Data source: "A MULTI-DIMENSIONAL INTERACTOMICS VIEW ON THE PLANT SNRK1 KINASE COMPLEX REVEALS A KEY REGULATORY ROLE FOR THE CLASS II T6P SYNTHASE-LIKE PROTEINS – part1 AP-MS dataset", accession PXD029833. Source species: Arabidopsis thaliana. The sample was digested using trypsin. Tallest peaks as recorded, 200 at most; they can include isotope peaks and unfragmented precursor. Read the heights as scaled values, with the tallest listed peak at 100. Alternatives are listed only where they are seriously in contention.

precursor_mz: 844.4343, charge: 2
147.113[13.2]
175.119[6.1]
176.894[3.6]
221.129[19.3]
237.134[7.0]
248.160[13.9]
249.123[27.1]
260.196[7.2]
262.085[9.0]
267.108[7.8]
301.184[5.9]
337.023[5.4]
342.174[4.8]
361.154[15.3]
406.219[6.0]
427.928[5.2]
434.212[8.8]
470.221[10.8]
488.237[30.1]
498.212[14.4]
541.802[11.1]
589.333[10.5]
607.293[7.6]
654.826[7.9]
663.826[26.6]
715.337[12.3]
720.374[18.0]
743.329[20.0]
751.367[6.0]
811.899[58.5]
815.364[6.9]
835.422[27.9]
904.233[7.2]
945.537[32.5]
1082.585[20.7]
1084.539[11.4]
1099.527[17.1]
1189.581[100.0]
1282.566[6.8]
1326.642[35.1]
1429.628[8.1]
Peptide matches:
1. TFLDEHVSAVNNLTK [99%]
Formula: C74H118N20O25
Precursor mass error: -2.2 ppm
Backbone bonds with an ion: 8 of 14
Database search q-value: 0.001
Observed mass: 1686.854 Da
Order not shown by the fragments: T1-F2, D4-E5, V7-V10, N12-L13
Ion assignments: 147.11 (y1), 248.16 (y2), 589.33 (y5), 945.54 (y9), 1082.59 (y10), 541.80 (y10^2), 1326.64 (y12), 663.83 (y12^2), 720.37 (y13^2), 249.12 (b2), 743.33 (b6), 1099.53 (b10), 607.29 (b11^2), 654.83 (y12-18^2), 221.13 (a2), 715.34 (a6), 835.42 (precursor-18^2), 237.13 (int(HV)), 267.11 (int(EH)), 342.17 (int(NNL))